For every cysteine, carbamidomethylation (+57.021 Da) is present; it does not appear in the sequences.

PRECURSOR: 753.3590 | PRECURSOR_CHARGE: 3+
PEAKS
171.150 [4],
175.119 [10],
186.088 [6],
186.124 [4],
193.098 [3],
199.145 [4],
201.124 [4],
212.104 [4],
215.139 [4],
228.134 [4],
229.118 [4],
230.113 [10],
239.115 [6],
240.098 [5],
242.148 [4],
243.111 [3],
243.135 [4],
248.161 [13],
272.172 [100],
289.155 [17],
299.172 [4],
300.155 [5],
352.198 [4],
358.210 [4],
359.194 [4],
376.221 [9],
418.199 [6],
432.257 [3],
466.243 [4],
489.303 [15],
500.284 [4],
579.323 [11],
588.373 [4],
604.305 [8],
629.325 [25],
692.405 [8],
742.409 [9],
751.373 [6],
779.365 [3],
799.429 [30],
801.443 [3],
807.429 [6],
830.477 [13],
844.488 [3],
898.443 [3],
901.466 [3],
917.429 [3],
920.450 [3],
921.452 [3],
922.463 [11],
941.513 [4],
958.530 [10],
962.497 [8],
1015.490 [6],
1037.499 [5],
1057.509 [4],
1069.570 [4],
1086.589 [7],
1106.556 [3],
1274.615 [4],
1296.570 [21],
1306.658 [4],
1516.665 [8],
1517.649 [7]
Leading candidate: THLNLLDDDSGDYGIEIDPR
Confidence: confident, 99%
Modifications: none; Chemical formula: C96H148N26O37; Cleavages seen: 15 of 19; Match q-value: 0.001; Species: Pseudomonas aeruginosa; Precursor neutral mass: 2257.055 Da
Annotation: y1 = 175.119, y2 = 272.172, y4 = 500.284, y5 = 629.325, y6 = 742.409, y7 = 799.429, y8 = 962.497, b2 = 239.115, b3 = 352.198, b4 = 466.243, b5 = 579.323, b6 = 692.405, b7 = 807.429, b8 = 922.463, b9 = 1037.499, b12 = 1296.570, b14 = 1516.665, int. LD-CO = 201.124, int. IE-CO = 215.139, int. LN = 228.134, int. LD = 229.118, int. IE = 243.135, int. GIE = 300.155

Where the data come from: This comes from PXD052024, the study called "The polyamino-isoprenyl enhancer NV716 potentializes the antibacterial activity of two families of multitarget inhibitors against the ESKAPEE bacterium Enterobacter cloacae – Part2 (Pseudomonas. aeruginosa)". Source species: Pseudomonas aeruginosa BWHPSA046. Target proteins of the cyclophostin/cyclipostin analog inhibitor probe CyC32yne were captured from a total lysate of Pseudomonas aeruginosa PAO1 by click-chemistry activity-based protein profiling. Probe-treated lysate was compared with a DMSO control lysate by label-free proteomics. Sample details: strain: PAO1; material: total cell lysate; extract: streptavidin enrichment of desthiobiotin-clicked proteins. Peptides were generated by digestion with trypsin. MS used: Q Exactive Plus. Peaks come from MaxQuant's processed lists, in which most multiply charged fragments are given as 1+.